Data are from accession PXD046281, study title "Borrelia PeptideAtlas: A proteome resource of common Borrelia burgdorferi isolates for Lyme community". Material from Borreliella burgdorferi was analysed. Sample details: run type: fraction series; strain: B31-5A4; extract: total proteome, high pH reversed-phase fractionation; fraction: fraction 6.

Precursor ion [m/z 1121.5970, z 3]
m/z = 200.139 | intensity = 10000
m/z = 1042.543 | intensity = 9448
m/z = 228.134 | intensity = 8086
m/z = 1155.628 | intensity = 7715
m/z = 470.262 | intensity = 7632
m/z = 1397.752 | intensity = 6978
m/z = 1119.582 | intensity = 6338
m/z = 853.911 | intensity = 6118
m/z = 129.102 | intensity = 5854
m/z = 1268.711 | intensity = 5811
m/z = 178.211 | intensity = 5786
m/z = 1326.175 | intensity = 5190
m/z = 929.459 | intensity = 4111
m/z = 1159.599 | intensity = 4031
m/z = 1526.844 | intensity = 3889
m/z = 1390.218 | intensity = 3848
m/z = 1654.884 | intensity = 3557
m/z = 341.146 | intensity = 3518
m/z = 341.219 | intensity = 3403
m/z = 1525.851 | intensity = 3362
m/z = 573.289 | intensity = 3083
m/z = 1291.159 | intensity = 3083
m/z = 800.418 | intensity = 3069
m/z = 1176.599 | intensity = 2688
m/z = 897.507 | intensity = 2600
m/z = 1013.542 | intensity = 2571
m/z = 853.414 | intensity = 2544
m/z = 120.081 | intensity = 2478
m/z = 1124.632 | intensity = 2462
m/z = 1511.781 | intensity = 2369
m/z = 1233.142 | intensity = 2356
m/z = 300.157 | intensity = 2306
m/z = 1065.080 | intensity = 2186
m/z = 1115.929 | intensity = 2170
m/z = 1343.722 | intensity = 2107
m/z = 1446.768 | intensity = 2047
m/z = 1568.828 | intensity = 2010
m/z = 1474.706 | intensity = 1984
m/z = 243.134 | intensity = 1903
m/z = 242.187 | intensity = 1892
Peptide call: NILELKADLNPN(deam)ANSVEKEIILENLHFNR picked at isotope +1 - strong, 90%
Mods: deamidation on N12; Molecular formula: C148H241N41O48; Calculated mass: 3360.7678 Da; Bond coverage: 18 of 28; Measured neutral mass: 3361.769 Da (M+1 peak); Residues whose order the peaks leave open: N1-I2, A7-D8, P11-N12, A13-V16, N24-L25, H26-R29
Labelled peaks:
m/z = 200.139 | intensity = 10000 | id = a2
m/z = 1042.543 | intensity = 9448 | id = y8
m/z = 228.134 | intensity = 8086 | id = b2
m/z = 1155.628 | intensity = 7715 | id = y9
m/z = 470.262 | intensity = 7632 | id = b4
m/z = 1397.752 | intensity = 6978 | id = y11
m/z = 1119.582 | intensity = 6338 | id = y19²⁺
m/z = 853.911 | intensity = 6118 | id = ?
m/z = 129.102 | intensity = 5854 | id = ?
m/z = 1268.711 | intensity = 5811 | id = y10
m/z = 178.211 | intensity = 5786 | id = ?
m/z = 1326.175 | intensity = 5190 | id = y23²⁺
m/z = 929.459 | intensity = 4111 | id = y7
m/z = 1159.599 | intensity = 4031 | id = ?
m/z = 1526.844 | intensity = 3889 | id = y12 13C
m/z = 1390.218 | intensity = 3848 | id = y24²⁺
m/z = 1654.884 | intensity = 3557 | id = y13
m/z = 341.146 | intensity = 3518 | id = ?
m/z = 341.219 | intensity = 3403 | id = b3
m/z = 1525.851 | intensity = 3362 | id = y12
m/z = 573.289 | intensity = 3083 | id = y4
m/z = 1291.159 | intensity = 3083 | id = ?
m/z = 800.418 | intensity = 3069 | id = y6
m/z = 1176.599 | intensity = 2688 | id = y20²⁺
m/z = 897.507 | intensity = 2600 | id = b8
m/z = 1013.542 | intensity = 2571 | id = y17²⁺
m/z = 853.414 | intensity = 2544 | id = ?
m/z = 120.081 | intensity = 2478 | id = imm(F)
m/z = 1124.632 | intensity = 2462 | id = b10
m/z = 1511.781 | intensity = 2369 | id = ?
m/z = 1233.142 | intensity = 2356 | id = y21²⁺
m/z = 300.157 | intensity = 2306 | id = internal ADL
m/z = 1065.080 | intensity = 2186 | id = ?
m/z = 1115.929 | intensity = 2170 | id = ?
m/z = 1343.722 | intensity = 2107 | id = ?
m/z = 1446.768 | intensity = 2047 | id = y25²⁺
m/z = 1568.828 | intensity = 2010 | id = ?
m/z = 1474.706 | intensity = 1984 | id = ?
m/z = 243.134 | intensity = 1903 | id = internal LE
m/z = 242.187 | intensity = 1892 | id = internal LK